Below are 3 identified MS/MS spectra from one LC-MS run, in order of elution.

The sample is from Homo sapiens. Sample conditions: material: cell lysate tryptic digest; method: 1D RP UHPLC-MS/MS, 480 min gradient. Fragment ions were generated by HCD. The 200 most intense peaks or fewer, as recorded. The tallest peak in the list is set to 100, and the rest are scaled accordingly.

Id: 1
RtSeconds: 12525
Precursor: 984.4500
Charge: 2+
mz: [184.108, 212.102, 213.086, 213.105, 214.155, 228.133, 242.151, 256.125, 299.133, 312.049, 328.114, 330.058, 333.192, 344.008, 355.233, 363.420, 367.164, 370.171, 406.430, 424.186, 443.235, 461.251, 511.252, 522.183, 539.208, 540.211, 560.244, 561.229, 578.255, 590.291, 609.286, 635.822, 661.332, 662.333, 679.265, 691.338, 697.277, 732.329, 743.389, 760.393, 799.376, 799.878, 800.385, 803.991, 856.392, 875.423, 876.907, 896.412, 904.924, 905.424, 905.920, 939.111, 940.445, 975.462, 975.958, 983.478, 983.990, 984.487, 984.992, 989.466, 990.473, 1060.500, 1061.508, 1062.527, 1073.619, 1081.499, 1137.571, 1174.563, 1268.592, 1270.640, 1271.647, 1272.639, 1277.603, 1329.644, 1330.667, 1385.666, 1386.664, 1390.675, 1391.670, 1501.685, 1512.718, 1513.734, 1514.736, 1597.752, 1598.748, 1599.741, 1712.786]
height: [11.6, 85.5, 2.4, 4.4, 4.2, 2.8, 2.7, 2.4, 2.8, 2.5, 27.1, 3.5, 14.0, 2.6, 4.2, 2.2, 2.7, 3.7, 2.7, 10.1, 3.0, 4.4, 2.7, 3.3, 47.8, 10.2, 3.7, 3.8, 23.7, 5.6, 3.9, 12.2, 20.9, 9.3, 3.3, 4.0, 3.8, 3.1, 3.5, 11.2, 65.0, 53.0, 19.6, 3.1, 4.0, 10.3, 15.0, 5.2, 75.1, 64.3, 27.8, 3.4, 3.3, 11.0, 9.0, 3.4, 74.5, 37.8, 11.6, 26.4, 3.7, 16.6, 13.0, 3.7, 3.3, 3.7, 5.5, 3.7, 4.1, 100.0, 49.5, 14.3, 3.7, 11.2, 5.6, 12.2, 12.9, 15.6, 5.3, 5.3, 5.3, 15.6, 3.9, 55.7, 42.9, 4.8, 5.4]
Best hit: SAPNPDDPLANDVAEQWK with an M+1 precursor 90%
Matched peaks: [(1270.640, "y11"), (212.102, "internal PN"), (904.924, "y16(2+)"), (799.376, "y14(2+)"), (905.424, "y16(2+) 13C"), (1597.752, "y14"), (799.878, "y14(2+) 13C"), (1271.647, "y11 13C"), (539.208, "internal PNPDD"), (1598.748, "y14 13C"), (905.920, "y16(2+) 13C2"), (328.114, "internal PDD"), (989.466, "y8"), (661.332, "y5"), (800.385, "y14(2+) 13C2"), (1060.500, "y9"), (333.192, "y2"), (1061.508, "y9 13C"), (1386.664, "y12 13C"), (1385.666, "y12"), (635.822, "y11(2+)"), (184.108, "internal PN-CO"), (760.393, "y6"), (875.423, "y7"), (540.211, "internal PNPDD 13C"), (662.333, "y5 13C"), (590.291, "y4"), (896.412, "y16-NH3(2+)"), (1599.741, "y14 13C2"), (213.105, "internal PN 13C"), (461.251, "y3"), (856.392, "y15(2+)"), (609.286, "internal PDDPLA"), (697.277, "b7"), (990.473, "y8 13C"), (370.171, "b4"), (940.445, "y17(2+)"), (679.265, "b7-H2O"), (443.235, "y3-H2O"), (228.133, "a3"), (511.252, "internal PLAND"), (213.086, "internal PD"), (256.125, "b3")]

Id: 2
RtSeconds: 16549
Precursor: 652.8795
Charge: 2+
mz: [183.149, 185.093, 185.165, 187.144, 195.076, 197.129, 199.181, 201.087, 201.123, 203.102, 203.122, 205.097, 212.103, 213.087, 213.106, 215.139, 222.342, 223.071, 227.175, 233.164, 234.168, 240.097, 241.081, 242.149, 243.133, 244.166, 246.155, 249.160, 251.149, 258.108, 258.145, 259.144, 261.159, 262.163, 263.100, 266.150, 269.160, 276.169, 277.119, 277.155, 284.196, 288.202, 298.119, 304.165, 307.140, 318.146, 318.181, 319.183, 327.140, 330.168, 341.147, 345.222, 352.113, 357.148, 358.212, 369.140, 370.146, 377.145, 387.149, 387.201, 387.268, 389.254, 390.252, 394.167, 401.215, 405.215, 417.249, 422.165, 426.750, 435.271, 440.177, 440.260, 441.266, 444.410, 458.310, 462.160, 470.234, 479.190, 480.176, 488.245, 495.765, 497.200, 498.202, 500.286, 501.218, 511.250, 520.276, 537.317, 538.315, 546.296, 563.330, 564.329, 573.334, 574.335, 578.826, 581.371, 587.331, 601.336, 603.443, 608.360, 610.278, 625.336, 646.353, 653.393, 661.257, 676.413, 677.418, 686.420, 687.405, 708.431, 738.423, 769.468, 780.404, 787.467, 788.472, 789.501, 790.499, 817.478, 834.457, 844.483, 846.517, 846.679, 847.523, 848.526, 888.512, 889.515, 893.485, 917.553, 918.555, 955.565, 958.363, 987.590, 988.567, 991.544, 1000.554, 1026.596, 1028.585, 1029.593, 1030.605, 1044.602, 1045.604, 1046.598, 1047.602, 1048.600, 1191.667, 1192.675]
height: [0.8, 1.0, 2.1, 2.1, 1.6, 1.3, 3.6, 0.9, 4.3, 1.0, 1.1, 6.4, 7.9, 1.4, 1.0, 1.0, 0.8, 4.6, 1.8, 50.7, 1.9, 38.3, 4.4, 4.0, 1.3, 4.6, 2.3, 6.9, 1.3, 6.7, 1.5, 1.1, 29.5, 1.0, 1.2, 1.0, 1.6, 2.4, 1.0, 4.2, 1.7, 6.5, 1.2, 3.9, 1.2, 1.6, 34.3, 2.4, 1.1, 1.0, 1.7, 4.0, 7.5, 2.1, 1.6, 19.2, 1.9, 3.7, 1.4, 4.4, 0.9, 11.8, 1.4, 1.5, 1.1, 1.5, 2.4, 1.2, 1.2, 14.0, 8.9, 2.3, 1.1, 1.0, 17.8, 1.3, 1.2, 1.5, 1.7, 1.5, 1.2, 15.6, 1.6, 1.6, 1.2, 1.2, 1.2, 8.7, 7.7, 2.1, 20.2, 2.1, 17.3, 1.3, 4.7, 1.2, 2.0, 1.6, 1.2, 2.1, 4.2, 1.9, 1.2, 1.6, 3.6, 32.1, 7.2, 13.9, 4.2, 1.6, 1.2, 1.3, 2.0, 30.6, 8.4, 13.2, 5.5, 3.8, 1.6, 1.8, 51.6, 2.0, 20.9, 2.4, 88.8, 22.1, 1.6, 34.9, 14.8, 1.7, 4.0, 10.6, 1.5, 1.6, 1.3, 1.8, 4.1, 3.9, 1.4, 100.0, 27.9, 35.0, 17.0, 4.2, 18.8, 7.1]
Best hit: IFGVTTLDIVRA 99%
Matched peaks: [(1044.602, "y10"), (888.512, "y8"), (233.164, "a2"), (318.181, "b3"), (787.467, "y7"), (261.159, "b2"), (1045.604, "y10 13C"), (889.515, "y8 13C"), (1191.667, "y11"), (458.310, "y4"), (573.334, "y5"), (686.420, "y6"), (389.254, "a4"), (987.590, "y9"), (788.472, "y7 13C"), (1192.675, "y11 13C"), (205.097, "internal FG"), (201.123, "internal VT"), (345.222, "y3"), (304.165, "internal FGV"), (417.249, "b4"), (319.183, "b3 13C"), (246.155, "y2"), (187.144, "internal TL-CO"), (608.360, "b11(2+)"), (587.331, "y11-H2O(2+)"), (234.168, "a2 13C"), (1026.596, "y10-H2O"), (601.336, "b6-H2O"), (500.286, "b5-H2O"), (405.215, "internal FGVT"), (258.145, "internal GVT"), (574.335, "y5 13C"), (197.129, "internal TL-H2O"), (441.266, "internal LDIV"), (330.168, "internal TLD"), (203.102, "internal TT"), (262.163, "b2 13C"), (185.093, "internal TT-H2O"), (215.139, "internal TL")]

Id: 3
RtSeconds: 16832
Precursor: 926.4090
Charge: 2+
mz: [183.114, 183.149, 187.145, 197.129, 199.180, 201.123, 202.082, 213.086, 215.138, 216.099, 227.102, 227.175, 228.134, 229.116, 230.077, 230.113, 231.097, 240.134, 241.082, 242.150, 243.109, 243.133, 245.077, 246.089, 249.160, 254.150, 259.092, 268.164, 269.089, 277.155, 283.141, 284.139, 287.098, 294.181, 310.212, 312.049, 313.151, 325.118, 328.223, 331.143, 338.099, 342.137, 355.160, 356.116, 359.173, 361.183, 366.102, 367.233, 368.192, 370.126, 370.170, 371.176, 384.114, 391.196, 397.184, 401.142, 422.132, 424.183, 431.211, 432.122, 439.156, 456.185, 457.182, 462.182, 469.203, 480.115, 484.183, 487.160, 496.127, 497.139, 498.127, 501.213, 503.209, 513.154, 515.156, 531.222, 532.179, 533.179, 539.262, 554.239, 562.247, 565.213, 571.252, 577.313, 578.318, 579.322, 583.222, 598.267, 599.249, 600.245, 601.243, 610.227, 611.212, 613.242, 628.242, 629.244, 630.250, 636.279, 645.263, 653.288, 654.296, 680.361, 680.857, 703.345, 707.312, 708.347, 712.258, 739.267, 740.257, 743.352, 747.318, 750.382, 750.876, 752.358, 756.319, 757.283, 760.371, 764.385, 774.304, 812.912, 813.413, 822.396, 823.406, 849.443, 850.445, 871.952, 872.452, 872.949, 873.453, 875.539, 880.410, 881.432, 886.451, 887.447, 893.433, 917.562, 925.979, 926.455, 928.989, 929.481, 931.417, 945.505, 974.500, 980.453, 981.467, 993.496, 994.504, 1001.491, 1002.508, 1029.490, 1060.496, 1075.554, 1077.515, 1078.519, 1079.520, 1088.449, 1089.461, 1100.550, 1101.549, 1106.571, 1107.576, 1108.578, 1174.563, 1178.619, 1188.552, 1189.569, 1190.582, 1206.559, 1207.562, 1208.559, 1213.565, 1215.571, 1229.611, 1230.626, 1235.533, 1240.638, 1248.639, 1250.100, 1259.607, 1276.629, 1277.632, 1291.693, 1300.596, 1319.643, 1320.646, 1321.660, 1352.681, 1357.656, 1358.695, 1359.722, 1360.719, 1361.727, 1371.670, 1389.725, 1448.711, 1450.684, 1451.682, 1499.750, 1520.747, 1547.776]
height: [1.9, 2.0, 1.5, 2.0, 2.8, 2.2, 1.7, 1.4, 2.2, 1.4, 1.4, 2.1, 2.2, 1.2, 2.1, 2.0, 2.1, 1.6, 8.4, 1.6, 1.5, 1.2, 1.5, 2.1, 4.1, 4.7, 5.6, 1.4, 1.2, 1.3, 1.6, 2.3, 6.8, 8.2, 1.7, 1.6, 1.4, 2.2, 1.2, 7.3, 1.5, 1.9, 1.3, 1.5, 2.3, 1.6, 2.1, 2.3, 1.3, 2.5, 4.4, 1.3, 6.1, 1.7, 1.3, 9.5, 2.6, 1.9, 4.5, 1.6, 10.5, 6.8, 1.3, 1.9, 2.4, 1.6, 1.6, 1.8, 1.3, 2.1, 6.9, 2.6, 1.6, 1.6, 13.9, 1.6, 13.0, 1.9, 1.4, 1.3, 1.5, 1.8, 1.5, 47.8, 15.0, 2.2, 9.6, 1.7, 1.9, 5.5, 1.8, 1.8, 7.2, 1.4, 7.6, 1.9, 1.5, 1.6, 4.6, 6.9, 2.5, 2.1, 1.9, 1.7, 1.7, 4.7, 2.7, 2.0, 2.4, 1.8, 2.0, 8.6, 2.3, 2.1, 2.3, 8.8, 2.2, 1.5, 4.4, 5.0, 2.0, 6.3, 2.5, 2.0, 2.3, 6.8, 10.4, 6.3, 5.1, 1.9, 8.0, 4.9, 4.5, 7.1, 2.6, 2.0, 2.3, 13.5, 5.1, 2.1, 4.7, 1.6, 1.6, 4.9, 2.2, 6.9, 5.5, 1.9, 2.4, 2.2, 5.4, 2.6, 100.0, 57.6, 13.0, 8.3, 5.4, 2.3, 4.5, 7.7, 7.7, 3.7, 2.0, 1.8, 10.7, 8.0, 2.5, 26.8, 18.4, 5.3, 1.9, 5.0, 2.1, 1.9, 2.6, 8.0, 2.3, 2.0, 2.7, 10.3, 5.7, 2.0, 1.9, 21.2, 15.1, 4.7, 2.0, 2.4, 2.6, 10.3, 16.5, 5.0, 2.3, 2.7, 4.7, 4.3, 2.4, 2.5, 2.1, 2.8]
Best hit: NGDNMLEPSANMPWFK with an M+1 precursor 90%
Matched peaks: [(1077.515, "y9"), (1078.519, "y9 13C"), (577.313, "y4"), (1206.559, "y10"), (1319.643, "y11"), (1207.562, "y10 13C"), (1320.646, "y11 13C"), (578.318, "y4 13C"), (515.156, "b5-NH3"), (532.179, "b5"), (1079.520, "y9 13C2"), (1188.552, "y10-H2O"), (401.142, "b4"), (757.283, "b7-NH3"), (294.181, "y2"), (628.242, "b6-NH3"), (287.098, "b3"), (822.396, "y6"), (384.114, "b4-NH3"), (1060.496, "y9-NH3"), (1208.559, "y10 13C2"), (1321.660, "y11 13C2"), (708.347, "y5"), (645.263, "b6"), (370.170, "internal PSAN"), (774.304, "b7"), (1450.684, "y12"), (501.213, "internal PSANM"), (893.433, "y7"), (823.406, "y6 13C"), (1451.682, "y12 13C"), (284.139, "internal PW"), (359.173, "internal NML"), (579.322, "y4 13C2"), (215.138, "internal LE-CO"), (246.089, "internal NM"), (230.077, "internal DN"), (533.179, "b5 13C"), (629.244, "b6-NH3 13C"), (202.082, "internal DN-CO"), (598.267, "internal PSANMP"), (562.247, "internal MPWF"), (630.250, "b6-NH3 13C2"), (539.262, "y9(2+)"), (227.102, "internal EP"), (277.155, "y2-NH3"), (371.176, "internal PSAN 13C"), (269.089, "b3-H2O"), (243.133, "internal LE")]